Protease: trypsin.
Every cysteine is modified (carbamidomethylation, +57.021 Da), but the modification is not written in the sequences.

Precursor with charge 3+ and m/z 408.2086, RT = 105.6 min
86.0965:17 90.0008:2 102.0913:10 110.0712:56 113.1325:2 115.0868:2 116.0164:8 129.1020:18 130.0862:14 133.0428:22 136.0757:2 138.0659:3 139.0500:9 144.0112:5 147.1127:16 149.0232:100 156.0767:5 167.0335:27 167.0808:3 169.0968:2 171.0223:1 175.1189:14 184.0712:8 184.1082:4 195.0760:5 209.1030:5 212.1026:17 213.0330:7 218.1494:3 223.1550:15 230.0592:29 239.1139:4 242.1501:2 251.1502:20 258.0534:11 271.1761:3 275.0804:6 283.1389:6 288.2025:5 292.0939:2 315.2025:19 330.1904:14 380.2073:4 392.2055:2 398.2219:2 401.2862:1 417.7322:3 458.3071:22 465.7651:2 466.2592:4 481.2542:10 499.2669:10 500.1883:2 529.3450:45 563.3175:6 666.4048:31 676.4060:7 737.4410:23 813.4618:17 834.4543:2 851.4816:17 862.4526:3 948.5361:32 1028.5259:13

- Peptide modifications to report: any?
  No modifications to list.

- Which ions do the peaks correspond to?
  m/z 175.12: y1 +R
m/z 288.20: y2 +I
m/z 401.29: y3 +I
m/z 458.31: y4 +G
m/z 529.35: y5 +A
m/z 666.40: y6 +H
m/z 737.44: y7 +A
m/z 851.48: y8 +N
m/z 948.54: y9 +P
m/z 275.08: b2 +CN
m/z 271.18: y2-NH3
m/z 834.45: y8-NH3
m/z 417.73: y8-NH3++
m/z 466.26: y9-NH3++
m/z 258.05: b2-NH3
m/z 133.04: a1
m/z 184.11: internal NP-CO
m/z 209.10: internal AH
m/z 212.10: internal NP
m/z 242.15: internal AGI
m/z 283.14: internal PNA
m/z 86.10: immonium L/I
m/z 110.07: immonium H

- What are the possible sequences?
  1. CNPNAHAGIIR (0.99)
Another precursor seems to contribute: HLFTPAK (2+), giving y1 147.11, y2 218.15, b2 251.15, y3 315.20, b4 499.27, y5 563.32, y6 676.41